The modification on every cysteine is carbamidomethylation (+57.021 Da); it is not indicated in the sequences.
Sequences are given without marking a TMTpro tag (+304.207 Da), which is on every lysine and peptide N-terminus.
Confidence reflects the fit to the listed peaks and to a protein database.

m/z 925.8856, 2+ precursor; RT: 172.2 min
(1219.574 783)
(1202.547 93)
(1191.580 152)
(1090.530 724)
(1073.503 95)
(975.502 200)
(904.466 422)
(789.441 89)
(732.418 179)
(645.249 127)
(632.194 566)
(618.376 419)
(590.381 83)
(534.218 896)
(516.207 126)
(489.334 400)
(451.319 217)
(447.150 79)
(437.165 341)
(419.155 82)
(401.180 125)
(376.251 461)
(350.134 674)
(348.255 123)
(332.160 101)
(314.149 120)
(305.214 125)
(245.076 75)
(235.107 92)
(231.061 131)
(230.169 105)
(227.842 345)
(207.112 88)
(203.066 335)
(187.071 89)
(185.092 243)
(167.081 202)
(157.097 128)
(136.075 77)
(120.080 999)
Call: ALENGDADEPSFS[+79.9663]D - fairly confident / ALENGDADEPS[+79.9663]FSD - doubtful
The site of the modification is ambiguous.
Theoretical neutral mass: 1849.7580 Da | Backbone bonds with an ion: 9 of 13 | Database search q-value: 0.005 | Source protein: Eukaryotic translation initiation factor 3 subunit B (EIF3B, P55884) | Position in protein: 142-155 | Taxon: Homo sapiens
Identified fragments for the first candidate: F immonium at 120.080, int(PS-CO) at 157.097, int(PS-H2O) at 167.081, int(PS) at 185.092, int(DA) at 187.071, y2-H3PO4 at 203.066, int(SF-CO) at 207.112, int(SF) at 235.107, int(DE) at 245.076, tag ion at 305.214, int(PSF-H2O) at 314.149, int(PSF) at 332.160, a1 at 348.255, y3-H3PO4 at 350.134, b1 at 376.251, y4-H3PO4 at 437.165, b2 at 489.334, y5-H3PO4 at 534.218, a3 at 590.381, b3 at 618.376, y5 at 632.194, b4 at 732.418, b5 at 789.441, b6 at 904.466, b7 at 975.502, b8-NH3 at 1073.503, b8 at 1090.530, a9 at 1191.580, b9-NH3 at 1202.547, b9 at 1219.574

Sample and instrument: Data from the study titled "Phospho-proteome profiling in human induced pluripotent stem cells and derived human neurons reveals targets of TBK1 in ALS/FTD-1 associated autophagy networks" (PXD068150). Sample source (organism): Homo sapiens. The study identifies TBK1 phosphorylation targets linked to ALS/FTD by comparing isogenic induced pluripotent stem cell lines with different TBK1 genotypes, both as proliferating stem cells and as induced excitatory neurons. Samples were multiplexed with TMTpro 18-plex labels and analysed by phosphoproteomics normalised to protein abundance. Cell pellets lysed in guanidine HCl, reduced, alkylated, LysC/trypsin digested, TMTpro 18-plex labelled and pooled; TiO2 phosphopeptide enrichment with flow-through kept; high-pH reversed-phase fractionation; Orbitrap LC-MS/MS with HCD MS2. Sample conditions: method: TMTpro 18-plex, Orbitrap HCD MS2. enzyme=trypsin. Ion dissociation was performed by HCD.